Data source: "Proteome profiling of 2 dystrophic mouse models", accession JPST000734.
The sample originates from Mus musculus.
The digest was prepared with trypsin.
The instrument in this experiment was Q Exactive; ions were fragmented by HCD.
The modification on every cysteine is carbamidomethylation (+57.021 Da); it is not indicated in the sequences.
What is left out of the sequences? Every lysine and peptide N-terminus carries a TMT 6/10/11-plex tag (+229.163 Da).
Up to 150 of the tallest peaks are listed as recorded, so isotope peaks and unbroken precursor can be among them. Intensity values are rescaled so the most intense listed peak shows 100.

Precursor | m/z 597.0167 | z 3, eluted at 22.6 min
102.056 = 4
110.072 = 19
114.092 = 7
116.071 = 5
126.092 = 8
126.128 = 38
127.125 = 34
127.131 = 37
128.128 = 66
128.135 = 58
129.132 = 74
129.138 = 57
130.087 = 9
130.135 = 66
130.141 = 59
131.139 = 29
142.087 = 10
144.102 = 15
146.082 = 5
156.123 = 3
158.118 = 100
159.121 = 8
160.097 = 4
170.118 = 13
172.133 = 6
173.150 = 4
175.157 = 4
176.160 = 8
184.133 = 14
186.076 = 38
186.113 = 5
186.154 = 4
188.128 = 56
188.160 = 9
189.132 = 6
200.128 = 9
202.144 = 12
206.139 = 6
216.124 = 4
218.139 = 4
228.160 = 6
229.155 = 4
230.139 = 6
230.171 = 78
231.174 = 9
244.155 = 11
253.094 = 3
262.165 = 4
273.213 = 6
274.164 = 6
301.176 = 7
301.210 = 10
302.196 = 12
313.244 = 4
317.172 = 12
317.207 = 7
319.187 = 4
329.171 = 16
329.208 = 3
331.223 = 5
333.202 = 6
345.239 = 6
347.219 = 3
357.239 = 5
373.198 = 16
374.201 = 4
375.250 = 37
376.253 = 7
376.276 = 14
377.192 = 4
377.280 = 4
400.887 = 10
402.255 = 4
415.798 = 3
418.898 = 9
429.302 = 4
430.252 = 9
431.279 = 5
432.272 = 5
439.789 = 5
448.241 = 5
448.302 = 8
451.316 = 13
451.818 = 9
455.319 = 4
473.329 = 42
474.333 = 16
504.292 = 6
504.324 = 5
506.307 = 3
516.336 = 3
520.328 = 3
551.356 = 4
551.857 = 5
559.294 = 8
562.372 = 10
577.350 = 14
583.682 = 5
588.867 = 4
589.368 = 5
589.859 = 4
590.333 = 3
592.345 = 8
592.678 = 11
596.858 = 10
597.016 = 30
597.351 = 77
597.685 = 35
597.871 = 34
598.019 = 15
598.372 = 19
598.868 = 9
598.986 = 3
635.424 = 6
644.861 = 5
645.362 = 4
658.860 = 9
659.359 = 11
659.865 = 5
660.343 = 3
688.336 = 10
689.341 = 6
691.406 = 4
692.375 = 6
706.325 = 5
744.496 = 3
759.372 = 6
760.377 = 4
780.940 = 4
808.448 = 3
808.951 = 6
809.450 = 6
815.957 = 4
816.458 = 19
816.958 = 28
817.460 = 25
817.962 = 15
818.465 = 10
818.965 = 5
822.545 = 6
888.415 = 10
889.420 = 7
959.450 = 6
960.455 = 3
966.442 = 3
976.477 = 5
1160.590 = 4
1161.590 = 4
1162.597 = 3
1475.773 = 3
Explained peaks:
  102.056 E immonium
  126.128 reporter ion
  127.125 reporter ion
  127.131 reporter ion
  128.128 reporter ion
  128.135 reporter ion
  129.132 reporter ion
  129.138 reporter ion
  130.135 reporter ion
  130.141 reporter ion
  131.139 reporter ion
  230.171 whole tag
  231.174 whole tag isotope
  273.213 a1
  301.210 b1
  376.276 y1
  377.280 y1 isotope
  402.255 a2
  415.798 y3 2+
  430.252 b2
  451.316 y4 2+
  451.818 y4 2+ isotope
  455.319 y2-H2O
  473.329 y2
  474.333 y2 isotope
  551.356 y6 2+
  559.294 b3
  597.016 precursor 3+
  658.860 b8 2+
  659.359 b8 2+ isotope
  659.865 b8 2+ 2nd isotope
  660.343 a4
  688.336 b4
  689.341 b4 isotope
  759.372 b5
  760.377 b5 isotope
  888.415 b6
  889.420 b6 isotope
  959.450 b7
  960.455 b7 isotope
Proposed peptide: AEEEAEAKPK, 90%
Modifications: only the fixed ones; Chemical formula: C70[13C]12H136N15[15N]3O25; Theoretical neutral mass: 1788.0238 Da; Error: +2.5 ppm; Matched intensity: 44%; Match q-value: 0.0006; Taxon: Mus musculus